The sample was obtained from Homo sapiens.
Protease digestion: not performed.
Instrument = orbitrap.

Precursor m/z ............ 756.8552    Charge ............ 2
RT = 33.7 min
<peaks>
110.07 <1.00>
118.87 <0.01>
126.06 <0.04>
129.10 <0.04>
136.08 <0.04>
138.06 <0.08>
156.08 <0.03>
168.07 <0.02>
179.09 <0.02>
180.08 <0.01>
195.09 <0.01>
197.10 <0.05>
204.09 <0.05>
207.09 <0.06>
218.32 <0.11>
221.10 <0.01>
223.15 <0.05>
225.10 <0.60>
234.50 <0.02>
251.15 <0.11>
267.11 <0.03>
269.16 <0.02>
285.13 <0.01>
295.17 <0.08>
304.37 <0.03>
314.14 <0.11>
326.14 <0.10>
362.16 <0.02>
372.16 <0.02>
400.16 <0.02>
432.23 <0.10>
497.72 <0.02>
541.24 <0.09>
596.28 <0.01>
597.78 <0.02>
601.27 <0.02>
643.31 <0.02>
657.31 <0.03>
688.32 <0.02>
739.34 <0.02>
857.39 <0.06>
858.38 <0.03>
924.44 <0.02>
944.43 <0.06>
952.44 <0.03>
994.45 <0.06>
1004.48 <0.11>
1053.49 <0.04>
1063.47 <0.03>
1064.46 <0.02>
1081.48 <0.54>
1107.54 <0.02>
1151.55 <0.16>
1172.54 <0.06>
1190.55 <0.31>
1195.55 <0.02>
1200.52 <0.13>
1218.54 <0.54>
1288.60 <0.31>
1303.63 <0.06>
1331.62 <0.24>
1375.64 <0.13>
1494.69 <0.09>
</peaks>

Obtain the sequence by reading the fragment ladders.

Precursor m/z = 756.8552, charge = 2+, neutral mass = 1511.696 Da.

In the y series, reading runs from the C-terminus and begins at water plus a proton (19.018):
y2 295.17: +276.15 = perhaps L/I + Y (order unknown)
y3 432.23: +137.06 = H
y? 1004.48: +572.25 = a stretch of undetermined residues
y? 1151.55: +147.07 = F
y? 1288.60: +137.05 = H
y? 1375.64: +87.04 = S
Taking the last y ion from MH+ leaves 137.06 = H

b series read N-terminus first; origin at a proton (1.007):
b2 225.10: +224.09 = perhaps H + S (order unknown)
b3 362.16: +137.06 = H
b? 952.44: +590.28 = a stretch of undetermined residues
b? 1081.48: +129.04 = E
b? 1218.54: +137.06 = H
b? 1331.62: +113.08 = L/I
The gap from the last b ion to the whole peptide (MH+, less water) is 163.07, which corresponds to Y

From b 952.44, y 1004.48 and the neutral mass: 443.21 = a stretch of undetermined residues

Partial sequence: HSHF{443.21}EHLY. Mass does not tell L from I, so L stands for either.

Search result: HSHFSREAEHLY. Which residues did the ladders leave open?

SREA accounts for the 443.21 gap (calc. 443.213).
Peptide mass: 1511.691 Da (calculated).

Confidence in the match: confident
Marked peaks:
* 295.17 = y2
* 432.23 = y3
* 1004.48 = y8
* 1151.55 = y9
* 1288.60 = y10
* 1375.64 = y11
* 688.32 = y11++
* 225.10 = b2
* 362.16 = b3
* 952.44 = b8
* 1081.48 = b9
* 541.24 = b9++
* 1218.54 = b10
* 1331.62 = b11
* 207.09 = b2-H2O
* 1063.47 = b9-H2O
* 1064.46 = b9-NH3
* 1200.52 = b10-H2O
* 657.31 = b11-H2O++
* 197.10 = a2
* 1053.49 = a9
* 1190.55 = a10
* 1303.63 = a11
* 223.15 = int HL-CO
* 251.15 = int HL
* 267.11 = int EH
* 136.08 = imm. Y